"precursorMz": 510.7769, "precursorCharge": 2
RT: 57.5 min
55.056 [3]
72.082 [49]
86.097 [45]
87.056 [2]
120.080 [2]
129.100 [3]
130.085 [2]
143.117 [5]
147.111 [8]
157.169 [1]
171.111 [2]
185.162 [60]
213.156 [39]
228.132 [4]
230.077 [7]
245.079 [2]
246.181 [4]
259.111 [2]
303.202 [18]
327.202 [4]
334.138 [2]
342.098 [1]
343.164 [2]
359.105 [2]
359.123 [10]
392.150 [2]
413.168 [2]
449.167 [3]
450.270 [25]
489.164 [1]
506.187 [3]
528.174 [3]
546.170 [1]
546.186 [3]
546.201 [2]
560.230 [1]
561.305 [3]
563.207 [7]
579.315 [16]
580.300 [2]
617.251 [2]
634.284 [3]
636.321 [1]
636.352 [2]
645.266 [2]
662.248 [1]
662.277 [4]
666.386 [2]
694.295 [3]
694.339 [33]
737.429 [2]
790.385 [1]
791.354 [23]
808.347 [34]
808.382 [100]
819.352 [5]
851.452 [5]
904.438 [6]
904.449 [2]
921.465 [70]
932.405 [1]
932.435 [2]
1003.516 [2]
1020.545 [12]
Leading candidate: VLNDEFGVK
Match probability: 99%
Not ruled out: -
Mods: none | Theoretical neutral mass: 1019.5288 Da | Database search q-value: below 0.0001 | Neutral mass: 1019.539 Da | Order not shown by the fragments: none
What each peak is:
808.382	y(7)
921.465	y(8)
185.162	a(2)
72.082	imm(V)
86.097	imm(L/I)
694.339	y(6)
450.270	y(4)
791.354	y(7)-NH3
303.202	y(3)
579.315	y(5)
1020.545	precursor
359.123	int NDE
147.111	y(1)
230.077	int ND
904.438	y(8)-NH3
327.202	b(3)
228.132	int LN
246.181	y(2)
561.305	y(5)-H2O
449.167	int DEFG
506.187	int NDEF
129.100	y(1)-H2O
87.056	imm(N)
130.085	y(1)-NH3
343.164	int LND
245.079	int DE
392.150	int DEF
334.138	int EFG
120.080	imm(F)

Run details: The sample: organism: Lactobacillus reuteri; strain: ATCC 23272; material: cell pellet; time: 60 h growth; medium: MRS broth, anaerobic. Protease: trypsin. Which instrument? TripleTOF 5600.